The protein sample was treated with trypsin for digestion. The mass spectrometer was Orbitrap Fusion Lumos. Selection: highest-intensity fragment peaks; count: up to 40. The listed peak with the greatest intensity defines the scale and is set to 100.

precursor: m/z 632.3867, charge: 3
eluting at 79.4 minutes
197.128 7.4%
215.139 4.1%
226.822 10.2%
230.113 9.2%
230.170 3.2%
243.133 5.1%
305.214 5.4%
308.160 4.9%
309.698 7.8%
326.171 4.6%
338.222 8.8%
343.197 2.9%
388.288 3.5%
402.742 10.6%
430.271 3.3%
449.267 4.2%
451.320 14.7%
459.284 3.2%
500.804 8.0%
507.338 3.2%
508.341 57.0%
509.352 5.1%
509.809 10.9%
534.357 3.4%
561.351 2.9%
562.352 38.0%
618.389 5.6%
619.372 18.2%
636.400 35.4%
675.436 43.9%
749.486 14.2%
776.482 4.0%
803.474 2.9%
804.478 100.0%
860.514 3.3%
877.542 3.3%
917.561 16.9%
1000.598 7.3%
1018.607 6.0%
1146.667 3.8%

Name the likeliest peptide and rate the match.
(tmtpro)-SGLLEITQLQGK(tmtpro) (99%)

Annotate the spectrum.
804.478 b5
508.341 y2
675.436 b4
562.352 b3
636.400 y3
619.372 y3-17
917.561 b6
451.320 y1
749.486 y4
230.113 internal TQ
197.128 internal IT-18
1000.598 b7-18
1018.607 b7
618.389 y3-18
305.214 cleaved tag
243.133 internal LE
449.267 b2
215.139 internal IT
776.482 a5
1146.667 b8
534.357 a3
860.514 y5-17
877.542 y5
343.197 internal ITQ